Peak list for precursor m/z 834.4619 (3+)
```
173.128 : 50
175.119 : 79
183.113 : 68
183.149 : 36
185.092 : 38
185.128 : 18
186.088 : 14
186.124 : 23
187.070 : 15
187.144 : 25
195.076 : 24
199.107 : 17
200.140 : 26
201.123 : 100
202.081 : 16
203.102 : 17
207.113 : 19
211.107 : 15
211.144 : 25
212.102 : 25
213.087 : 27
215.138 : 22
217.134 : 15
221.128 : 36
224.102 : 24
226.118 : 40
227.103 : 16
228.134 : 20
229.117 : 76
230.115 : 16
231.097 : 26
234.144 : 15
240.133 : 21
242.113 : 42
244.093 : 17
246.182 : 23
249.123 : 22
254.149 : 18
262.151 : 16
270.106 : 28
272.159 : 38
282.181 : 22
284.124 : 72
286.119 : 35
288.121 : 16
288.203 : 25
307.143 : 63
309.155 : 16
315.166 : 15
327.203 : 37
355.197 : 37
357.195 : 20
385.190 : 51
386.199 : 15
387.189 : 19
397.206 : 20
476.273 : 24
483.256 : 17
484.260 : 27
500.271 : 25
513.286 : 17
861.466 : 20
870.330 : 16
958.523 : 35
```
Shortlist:
#1 VETGIIKPGMVVTFAPSGLQTEVK: highly likely
Modifications: none; Calculated mass: 2500.3611 Da; Precursor error: +1.1 ppm; Backbone bonds with an ion: 7 of 23; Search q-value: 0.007; Residues the ladder does not order: V1-E2, T3-G4, I6-A15, S17-Q20, T21-E22, V23-K24
Peak annotations: y2 = 246.182, y4 = 476.273, y8 = 861.466, y9 = 958.523, b2 = 229.117, b4 = 387.189, b5 = 500.271, b2-H2O = 211.107, a2 = 201.123

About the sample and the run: Proteins were digested with trypsin. The spectra were recorded with HCD fragmentation.